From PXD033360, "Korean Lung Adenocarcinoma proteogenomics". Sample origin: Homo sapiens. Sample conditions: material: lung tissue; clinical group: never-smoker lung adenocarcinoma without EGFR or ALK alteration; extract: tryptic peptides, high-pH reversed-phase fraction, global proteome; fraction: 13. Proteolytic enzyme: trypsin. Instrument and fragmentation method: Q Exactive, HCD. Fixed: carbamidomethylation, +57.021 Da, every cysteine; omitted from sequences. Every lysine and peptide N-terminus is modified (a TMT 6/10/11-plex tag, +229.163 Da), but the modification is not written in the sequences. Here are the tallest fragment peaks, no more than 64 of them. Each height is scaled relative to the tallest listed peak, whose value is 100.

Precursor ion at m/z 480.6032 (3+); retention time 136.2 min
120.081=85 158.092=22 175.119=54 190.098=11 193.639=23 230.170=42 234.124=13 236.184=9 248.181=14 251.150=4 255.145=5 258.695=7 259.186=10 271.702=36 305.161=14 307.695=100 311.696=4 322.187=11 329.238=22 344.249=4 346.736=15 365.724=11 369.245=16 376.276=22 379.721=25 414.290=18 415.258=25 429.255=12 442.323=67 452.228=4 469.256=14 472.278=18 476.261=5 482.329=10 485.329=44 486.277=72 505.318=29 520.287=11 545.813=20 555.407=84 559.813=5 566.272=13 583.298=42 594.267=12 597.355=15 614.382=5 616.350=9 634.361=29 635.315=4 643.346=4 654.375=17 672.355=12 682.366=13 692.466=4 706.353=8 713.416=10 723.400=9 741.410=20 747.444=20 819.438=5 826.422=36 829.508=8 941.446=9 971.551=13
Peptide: RLDGSVNFFR, probability 0.99
Molecular formula: C62[13C]4H103N18[15N]O17
Bond coverage: 8 of 9
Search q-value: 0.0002
Species: Homo sapiens
Observed mass: 1438.788 Da
Order not shown by the fragments: G4-S5
Peaks accounted for:
- 120.081: Imm-F
- 158.092: y1-NH3
- 175.119: y1
- 193.639: b1²⁺
- 230.170: intact tag
- 305.161: y2-NH3
- 307.695: b3²⁺
- 322.187: y2
- 379.721: b5²⁺
- 429.255: b6²⁺
- 452.228: y3-NH3
- 469.256: y3
- 482.329: b2-NH3
- 486.277: b7²⁺
- 559.813: b8²⁺
- 566.272: y4-NH3
- 583.298: y4
- 597.355: b3-NH3
- 614.382: b3
- 654.375: b4-NH3
- 682.366: y5
- 741.410: b5-NH3
- 826.422: y7
- 941.446: y8
- 971.551: b7
Probably mixed in: IAAHLADFTPR, charge 3, m/z 480.94; its peaks: b2 414.290, b3 485.329, y4 520.287, y5 635.315, y6 706.353, y7 819.438